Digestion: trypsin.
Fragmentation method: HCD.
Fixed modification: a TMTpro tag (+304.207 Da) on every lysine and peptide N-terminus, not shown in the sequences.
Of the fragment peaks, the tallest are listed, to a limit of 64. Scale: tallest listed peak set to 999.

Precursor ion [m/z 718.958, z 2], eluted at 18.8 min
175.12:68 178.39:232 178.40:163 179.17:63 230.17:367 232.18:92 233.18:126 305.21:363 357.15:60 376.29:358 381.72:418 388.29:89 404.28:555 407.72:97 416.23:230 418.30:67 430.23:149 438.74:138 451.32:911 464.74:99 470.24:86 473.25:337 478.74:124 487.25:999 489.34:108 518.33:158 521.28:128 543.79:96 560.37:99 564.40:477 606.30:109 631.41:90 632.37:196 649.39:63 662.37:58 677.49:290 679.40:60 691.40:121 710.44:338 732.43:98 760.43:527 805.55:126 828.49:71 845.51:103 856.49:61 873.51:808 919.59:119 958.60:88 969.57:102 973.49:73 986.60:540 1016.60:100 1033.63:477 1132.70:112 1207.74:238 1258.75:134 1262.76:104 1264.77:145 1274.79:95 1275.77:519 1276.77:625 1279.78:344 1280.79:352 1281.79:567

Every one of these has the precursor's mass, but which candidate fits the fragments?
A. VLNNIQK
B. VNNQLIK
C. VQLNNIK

The answer is VNNQLIK, option B.

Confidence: secure, 99%
Interpreted peaks:
  305.21 intact tag
  357.15 internal NNQ
  376.29 a1
  404.28 b1
  451.32 y1
  470.24 internal NNQL
  518.33 b2
  564.40 y2
  632.37 b3
  677.49 y3
  710.44 precursor-NH3²⁺
  732.43 a4
  760.43 b4
  805.55 y4
  845.51 a5
  856.49 b5-NH3
  873.51 b5
  919.59 y5
  958.60 a6
  969.57 b6-NH3
  986.60 b6
  1016.60 y6-NH3
  1033.63 y6